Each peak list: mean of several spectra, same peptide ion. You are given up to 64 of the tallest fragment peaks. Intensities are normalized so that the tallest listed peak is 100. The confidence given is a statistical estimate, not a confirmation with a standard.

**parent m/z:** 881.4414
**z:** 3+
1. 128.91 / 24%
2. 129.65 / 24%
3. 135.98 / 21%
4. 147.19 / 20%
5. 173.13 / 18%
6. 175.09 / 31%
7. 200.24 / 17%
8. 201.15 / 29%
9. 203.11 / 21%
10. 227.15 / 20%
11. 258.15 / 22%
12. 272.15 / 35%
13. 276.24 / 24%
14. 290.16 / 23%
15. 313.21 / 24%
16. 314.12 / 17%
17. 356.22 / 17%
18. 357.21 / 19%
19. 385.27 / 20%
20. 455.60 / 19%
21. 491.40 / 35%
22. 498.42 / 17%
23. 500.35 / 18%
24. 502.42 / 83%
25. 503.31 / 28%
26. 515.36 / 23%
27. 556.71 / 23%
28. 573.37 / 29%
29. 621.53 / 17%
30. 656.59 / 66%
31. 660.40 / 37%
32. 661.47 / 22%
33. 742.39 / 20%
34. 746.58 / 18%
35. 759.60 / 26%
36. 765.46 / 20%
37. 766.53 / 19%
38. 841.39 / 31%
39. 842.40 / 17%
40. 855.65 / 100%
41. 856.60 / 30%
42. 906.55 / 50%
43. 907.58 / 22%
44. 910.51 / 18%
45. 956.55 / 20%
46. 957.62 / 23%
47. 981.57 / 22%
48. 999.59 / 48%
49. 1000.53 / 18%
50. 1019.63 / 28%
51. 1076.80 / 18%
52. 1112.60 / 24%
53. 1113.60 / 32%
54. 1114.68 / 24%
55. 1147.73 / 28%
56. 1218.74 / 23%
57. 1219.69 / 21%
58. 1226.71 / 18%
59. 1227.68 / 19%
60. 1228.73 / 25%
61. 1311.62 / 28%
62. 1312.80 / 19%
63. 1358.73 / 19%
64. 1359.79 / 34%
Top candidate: HSESWDVSALQAIAQIFVSAPEEK (0.99)
Mods: none; Formula: C118H180N30O39; Calculated mass: 2641.3024 Da; Cleavages seen: 15 of 23; Residues whose order the peaks leave open: H1-D6, S8-A9, Q11-A12, P21-E22
Assignments:
502.42: y4
656.59: b12^2
906.55: y8
999.59: b9
660.40: y6
841.39: b7
573.37: y5
1311.62: b12
1147.73: y10
1019.63: y9
503.31: y4 M+1
759.60: y7
1112.60: b10
276.24: y2
1218.74: y11
907.58: y8 M+1
981.57: b9-H2O
1219.69: y11 M+1
147.19: y1
742.39: b6
1312.80: b12 M+1
1000.53: b9 M+1
500.35: b9^2
910.51: b8-H2O
842.40: b7 M+1

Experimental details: Sample: Zea mays. Ion dissociation was performed by HCD. Fragment m/z values are accurate only to about 0.5.